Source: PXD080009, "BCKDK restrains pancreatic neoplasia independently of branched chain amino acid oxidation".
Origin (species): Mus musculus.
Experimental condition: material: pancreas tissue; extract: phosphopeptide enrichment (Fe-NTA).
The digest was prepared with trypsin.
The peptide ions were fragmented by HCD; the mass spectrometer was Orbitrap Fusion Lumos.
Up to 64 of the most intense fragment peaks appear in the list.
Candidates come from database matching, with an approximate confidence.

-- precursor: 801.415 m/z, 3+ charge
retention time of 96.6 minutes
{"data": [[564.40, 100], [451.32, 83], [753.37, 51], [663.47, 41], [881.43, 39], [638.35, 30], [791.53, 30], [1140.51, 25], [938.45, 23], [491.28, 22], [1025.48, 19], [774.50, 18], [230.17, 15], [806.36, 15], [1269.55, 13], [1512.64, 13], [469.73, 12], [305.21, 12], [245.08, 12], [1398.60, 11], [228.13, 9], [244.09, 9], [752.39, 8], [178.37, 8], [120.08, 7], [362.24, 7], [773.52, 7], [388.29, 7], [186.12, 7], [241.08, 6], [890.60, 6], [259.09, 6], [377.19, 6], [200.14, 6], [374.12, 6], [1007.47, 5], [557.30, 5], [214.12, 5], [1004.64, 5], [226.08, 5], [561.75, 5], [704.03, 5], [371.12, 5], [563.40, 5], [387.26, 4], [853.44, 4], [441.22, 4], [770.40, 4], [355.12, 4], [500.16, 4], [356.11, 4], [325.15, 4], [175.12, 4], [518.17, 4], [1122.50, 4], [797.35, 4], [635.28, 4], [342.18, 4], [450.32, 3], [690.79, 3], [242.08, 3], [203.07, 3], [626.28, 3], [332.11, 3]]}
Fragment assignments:
Imm-F 120.08
internal NV-28 186.12
internal VQ-28 200.14
internal SD 203.07
internal NV 214.12
internal VQ 228.13
internal EE-18 241.08
internal DQ 244.09
internal DE 245.08
internal EE 259.09
cleaved tag 305.21
internal SDE 332.11
internal NVQ 342.18
internal DEE-18 356.11
b1 362.24
internal DEE 374.12
y1 451.32
b2 491.28
y2 564.40
b3 638.35
y3 663.47
b4 753.37
y4-18 773.52
y4-17 774.50
y4 791.53
a5 853.44
b5 881.43
y5 890.60
b6 938.45
y6 1004.64
b7-18 1007.47
b7 1025.48
b8-18 1122.50
b8 1140.51
b9 1269.55
b10 1398.60
b11 1512.64
Putative peptide: [+304.2071]-GEFDQGSDEENVQVLK[+304.2071], probability 0.99
Molecular formula: C91[13C]14H166N22[15N]4O37
Calculated mass: 2401.2258 Da
Backbone bonds with an ion: 15 of 15
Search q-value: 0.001
Protein match: Chymotrypsinogen B (Ctrb1, Q9CR35)
Observed mass: 2401.223 Da
Order not fixed by the main ion series: none